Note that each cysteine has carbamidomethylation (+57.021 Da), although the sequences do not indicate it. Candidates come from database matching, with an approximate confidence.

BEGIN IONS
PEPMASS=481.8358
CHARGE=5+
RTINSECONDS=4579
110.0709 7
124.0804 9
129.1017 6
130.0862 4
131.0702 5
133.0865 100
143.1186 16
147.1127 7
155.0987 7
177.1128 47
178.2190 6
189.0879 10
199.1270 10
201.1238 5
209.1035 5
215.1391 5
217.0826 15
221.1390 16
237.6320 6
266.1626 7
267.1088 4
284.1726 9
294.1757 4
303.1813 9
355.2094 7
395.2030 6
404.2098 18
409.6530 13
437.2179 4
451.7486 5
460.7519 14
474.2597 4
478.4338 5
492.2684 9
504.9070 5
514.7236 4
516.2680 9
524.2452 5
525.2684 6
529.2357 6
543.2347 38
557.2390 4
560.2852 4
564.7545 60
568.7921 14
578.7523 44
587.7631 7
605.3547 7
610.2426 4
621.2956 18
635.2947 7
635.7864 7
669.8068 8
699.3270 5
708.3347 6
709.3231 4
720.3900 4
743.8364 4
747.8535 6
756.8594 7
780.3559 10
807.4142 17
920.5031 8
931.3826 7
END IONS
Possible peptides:
  AVEHLDDLPGALSELSDLHAHK with a calcium ion in place of two protons (+37.947 Da); the site is not settled	0.90
Measured neutral mass: 2404.143 Da
Peak assignments: 147.1127 (y_1); 284.1726 (y_2); 355.2094 (y_3); 492.2684 (y_4); 605.3547 (y_5); 303.1813 (y_5++); 720.3900 (y_6); 807.4142 (y_7); 404.2098 (y_7++); 920.5031 (y_8); 460.7519 (y_8++); 525.2684 (y_9++); 568.7921 (y_10++); 437.2179 (b_4); 409.6530 (b_7++); 931.3826 (b_8); 514.7236 (b_9++); 543.2347 (b_10++); 578.7523 (b_11++); 635.2947 (b_12++); 129.1017 (y_1-H2O); 130.0862 (y_1-NH3); 266.1626 (y_2-H2O); 474.2597 (y_4-H2O); 395.2030 (y_7-H2O++); 451.7486 (y_8-H2O++); 516.2680 (y_9-H2O++); 669.8068 (b_13-H2O++); 143.1186 (a_2); 478.4338 (prec-NH3^5); 189.0879 (int. SE-CO); 201.1238 (int. LS); 209.1035 (int. HA); 217.0826 (int. SE); 267.1088 (int. EH); 110.0709 (imm(H))

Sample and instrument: Sample organism: Mus musculus. Sample conditions: strain: MIN6; material: small extracellular vesicles from beta cells. Proteins were proteolysed with trypsin. MS/MS on Orbitrap Fusion Lumos, fragmentation by HCD.